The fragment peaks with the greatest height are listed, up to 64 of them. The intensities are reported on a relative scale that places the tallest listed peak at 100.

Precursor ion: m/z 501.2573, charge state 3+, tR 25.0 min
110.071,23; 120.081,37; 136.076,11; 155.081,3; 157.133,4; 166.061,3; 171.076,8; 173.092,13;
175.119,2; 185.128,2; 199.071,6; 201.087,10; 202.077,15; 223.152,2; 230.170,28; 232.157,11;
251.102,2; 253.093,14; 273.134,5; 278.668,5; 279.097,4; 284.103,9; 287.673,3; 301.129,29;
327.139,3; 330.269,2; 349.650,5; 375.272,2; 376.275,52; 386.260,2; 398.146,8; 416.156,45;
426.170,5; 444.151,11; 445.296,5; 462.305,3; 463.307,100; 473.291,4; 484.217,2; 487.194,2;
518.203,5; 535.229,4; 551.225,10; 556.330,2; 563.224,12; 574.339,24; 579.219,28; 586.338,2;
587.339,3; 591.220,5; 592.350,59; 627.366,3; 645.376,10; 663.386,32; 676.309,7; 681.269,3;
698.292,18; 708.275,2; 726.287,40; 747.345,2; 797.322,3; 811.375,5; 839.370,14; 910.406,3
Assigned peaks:
376.275: y1 +K(tmt)
463.307: y2 +S
232.157: y2^2
592.350: y3 +E
663.386: y4 +A
301.129: b2 +YH
416.156: b3 +D
579.219: b4 +Y
726.287: b5 +F
839.370: b6 +L
910.406: b7 +A
445.296: y2-H2O
223.152: y2-H2O^2
574.339: y3-H2O
287.673: y3-H2O^2
645.376: y4-H2O
398.146: b3-H2O
708.275: b5-H2O
273.134: a2
551.225: a4
698.292: a5
811.375: a6
157.133: internal LA-CO
173.092: internal AE-CO
185.128: internal LA
201.087: internal AE
251.102: internal DY-CO
253.093: internal HD
279.097: internal DY
563.224: internal HDYF
110.071: imm. H
120.081: imm. F
136.076: imm. Y
230.170: cleaved tag
Interpretation: YHDYFLAESK(tmt) [0.99]
Calculated mass: 1500.7452 Da | Intensity explained: 83% | Backbone bonds with an ion: 8 of 9 | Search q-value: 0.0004 | Precursor neutral mass: 1500.750 Da

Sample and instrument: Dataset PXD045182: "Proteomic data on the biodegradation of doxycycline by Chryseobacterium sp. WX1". The specimen is from Chryseobacterium sp. P567. For digestion, trypsin was used. Fragmentation: HCD; instrument: Orbitrap Exploris 480.